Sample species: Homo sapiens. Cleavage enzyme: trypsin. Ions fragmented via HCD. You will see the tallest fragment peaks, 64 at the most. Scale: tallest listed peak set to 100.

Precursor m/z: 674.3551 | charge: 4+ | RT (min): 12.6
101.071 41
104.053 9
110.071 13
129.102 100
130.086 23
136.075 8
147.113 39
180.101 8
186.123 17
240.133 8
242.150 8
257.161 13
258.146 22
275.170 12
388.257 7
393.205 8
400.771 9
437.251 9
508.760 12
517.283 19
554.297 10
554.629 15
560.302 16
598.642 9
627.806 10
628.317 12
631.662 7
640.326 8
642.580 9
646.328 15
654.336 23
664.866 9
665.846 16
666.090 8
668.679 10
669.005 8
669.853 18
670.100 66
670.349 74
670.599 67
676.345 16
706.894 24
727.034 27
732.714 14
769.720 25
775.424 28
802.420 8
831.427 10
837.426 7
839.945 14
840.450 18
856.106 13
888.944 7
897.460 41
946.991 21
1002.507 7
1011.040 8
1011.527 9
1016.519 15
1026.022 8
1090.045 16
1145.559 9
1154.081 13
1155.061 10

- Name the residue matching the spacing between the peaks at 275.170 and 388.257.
  Observed 113.087, residue mass 113.084, matched to leucine or isoleucine (L/I).

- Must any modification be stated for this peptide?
  No modifications to list.

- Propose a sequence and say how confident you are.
  KGKQTMQVDEHARPQTTLEQLQK
Assignment confidence: 0.99

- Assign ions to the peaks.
  - y1-18, 129.10
- prec-17^4+ 13C, 670.35
- prec-17^4+ 13C2, 670.60
- prec-17^4+, 670.10
- y15^2+, 897.46
- Imm-Q, 101.07
- y1, 147.11
- y13^2+, 775.42
- b19^3+, 727.03
- b20^3+, 769.72
- y12^2+, 706.89
- y1-17, 130.09
- y2-17, 258.15
- y16^2+, 946.99
- y13^3+, 517.28
- prec-18^4+, 669.85
- y14^2+ 13C, 840.45
- b2, 186.12
- y14^3+, 560.30
- b19^2+, 1090.05
- b17^3+, 646.33
- b9, 1016.52
- y14^2+, 839.95
- y22^3+, 856.11
- Imm-H, 110.07
- b20^2+, 1154.08
- y2-18, 257.16
- b9^2+, 508.76
- y2, 275.17
- y14-17^2+, 831.43
- b10, 1145.56
- Imm-M, 104.05
- y15^3+, 598.64
- b7, 802.42
- b7-17^2+, 393.21
- internal QL, 242.15
- y17-17^2+, 1002.51
- y15-17^2+, 888.94
- y3, 388.26
- y16^3+, 631.66